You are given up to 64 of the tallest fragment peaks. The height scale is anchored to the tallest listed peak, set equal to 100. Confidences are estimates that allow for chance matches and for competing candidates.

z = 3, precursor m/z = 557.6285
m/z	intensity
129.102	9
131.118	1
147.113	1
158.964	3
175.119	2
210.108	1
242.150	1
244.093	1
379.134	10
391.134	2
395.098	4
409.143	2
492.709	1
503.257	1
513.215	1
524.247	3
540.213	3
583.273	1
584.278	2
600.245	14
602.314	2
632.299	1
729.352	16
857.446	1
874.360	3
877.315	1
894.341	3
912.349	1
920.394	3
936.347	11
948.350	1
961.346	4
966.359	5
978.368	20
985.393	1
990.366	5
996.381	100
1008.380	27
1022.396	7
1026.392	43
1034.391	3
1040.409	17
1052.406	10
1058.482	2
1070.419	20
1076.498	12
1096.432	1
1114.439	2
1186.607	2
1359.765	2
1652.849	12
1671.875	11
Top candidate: QDLKDTIKPEQAER
Match confidence: high
Modifications: none | Monoisotopic mass: 1669.8635 Da | Share of listed intensity explained: 7% | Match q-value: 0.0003 | From protein: Chaperone protein DnaK (dnaK, A0A060HMF2) | Protein positions: 530-543 | Order not fixed by the main ion series: Q1-D2, L3-K4, D5-I7, Q11-E13
Ion assignments: y(1)+ 175.119 | b(2)+ 244.093 | y(4)+ 503.257 | b(5)-NH3+ 583.273 | y(5)+ 632.299 | y(6)+ 729.352 | y(7)+ 857.446 | y(10)+ 1186.607

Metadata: The sample was prepared from Nitrososphaera viennensis EN76. Experimental condition: strain: EN76; material: membrane fraction; medium: freshwater medium with ammonium chloride and pyruvate; setting: continuous bioreactor culture; extract: n-dodecyl-beta-D-maltoside solubilised membrane proteins, gel bands. The digestion used trypsin. For these measurements the instrument was Q Exactive HF. Processing: isotope clusters collapsed and converted to charge 1; other peaks left as measured.